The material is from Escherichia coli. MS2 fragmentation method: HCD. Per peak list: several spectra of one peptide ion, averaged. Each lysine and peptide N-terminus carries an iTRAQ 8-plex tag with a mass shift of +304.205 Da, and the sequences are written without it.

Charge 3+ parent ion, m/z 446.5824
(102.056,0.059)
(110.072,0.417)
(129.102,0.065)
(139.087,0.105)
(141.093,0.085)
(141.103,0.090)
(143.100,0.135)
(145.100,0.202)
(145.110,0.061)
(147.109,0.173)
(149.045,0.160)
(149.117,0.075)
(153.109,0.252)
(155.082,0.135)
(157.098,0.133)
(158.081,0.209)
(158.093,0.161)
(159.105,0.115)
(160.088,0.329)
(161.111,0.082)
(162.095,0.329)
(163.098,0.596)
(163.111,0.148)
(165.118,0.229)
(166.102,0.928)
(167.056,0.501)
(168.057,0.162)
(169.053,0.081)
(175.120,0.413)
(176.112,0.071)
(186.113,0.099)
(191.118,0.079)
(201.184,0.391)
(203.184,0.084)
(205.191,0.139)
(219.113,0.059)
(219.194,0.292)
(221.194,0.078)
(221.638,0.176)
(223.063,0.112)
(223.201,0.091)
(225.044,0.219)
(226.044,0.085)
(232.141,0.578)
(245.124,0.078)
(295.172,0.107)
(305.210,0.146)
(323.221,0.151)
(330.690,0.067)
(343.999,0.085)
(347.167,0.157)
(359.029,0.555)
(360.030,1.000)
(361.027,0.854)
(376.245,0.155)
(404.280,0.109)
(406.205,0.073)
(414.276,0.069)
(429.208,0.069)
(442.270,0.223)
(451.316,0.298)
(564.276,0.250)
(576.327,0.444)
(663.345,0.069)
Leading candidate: VGDVVGTGSSR
Probability: 90%
Also possible: none found
Mods: only the fixed ones
Elemental formula: C48[13C]7H96N17[15N]O20
Calculated monoisotopic mass: 1336.7253 Da
Intensity explained: 13%
What each peak is:
y1-NH3 158.09
y1 175.12
y2-NH3 245.12
whole tag 305.21
b1 404.28
y4 406.21
y6 564.28
b3 576.33
y7 663.35